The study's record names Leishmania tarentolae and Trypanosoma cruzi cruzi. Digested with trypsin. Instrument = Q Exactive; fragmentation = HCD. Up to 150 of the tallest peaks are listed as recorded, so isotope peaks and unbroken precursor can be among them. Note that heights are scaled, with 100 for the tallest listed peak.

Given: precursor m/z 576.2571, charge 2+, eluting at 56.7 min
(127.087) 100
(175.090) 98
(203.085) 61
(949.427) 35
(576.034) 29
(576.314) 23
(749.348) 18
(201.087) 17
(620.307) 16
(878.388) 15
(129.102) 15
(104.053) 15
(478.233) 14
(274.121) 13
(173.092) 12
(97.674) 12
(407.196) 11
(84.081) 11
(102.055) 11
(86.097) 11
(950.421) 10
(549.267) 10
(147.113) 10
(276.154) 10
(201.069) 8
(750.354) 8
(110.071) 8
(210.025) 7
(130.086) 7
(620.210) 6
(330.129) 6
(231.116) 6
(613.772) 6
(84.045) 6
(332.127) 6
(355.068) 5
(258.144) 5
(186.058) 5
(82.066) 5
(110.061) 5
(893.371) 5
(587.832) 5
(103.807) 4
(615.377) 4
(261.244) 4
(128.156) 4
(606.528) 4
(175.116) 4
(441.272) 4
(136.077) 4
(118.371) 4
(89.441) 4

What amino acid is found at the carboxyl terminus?
Lysine (K)

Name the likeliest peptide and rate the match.
AMAEEAAAMEK
Est. probability: 99%
Other possibilities: -

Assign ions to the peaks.
y1 = 147.113, y2 = 276.154, y3 = 407.196, y4 = 478.233, y5 = 549.267, y6 = 620.307, y7 = 749.348, y8 = 878.388, y9 = 949.427, b2 = 203.085, b3 = 274.121, y1-H2O = 129.102, y1-NH3 = 130.086, y2-H2O = 258.144, a2 = 175.090, internal AE-CO = 173.092, internal AE = 201.087, internal AEE = 330.129, internal MAE = 332.127, immonium E-H2O = 84.045, immonium K-NH3 = 84.081, immonium E = 102.055, immonium M = 104.053, y7 13C = 750.354

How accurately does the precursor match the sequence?
Error in ppm: -0.2 (calculated m/z 576.2572).

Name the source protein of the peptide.
ATP synthase subunit beta (LtaPh_2512221, A0A640KJH9, Leishmania tarentolae), residues 675 to 685 (shared; other genes: 1).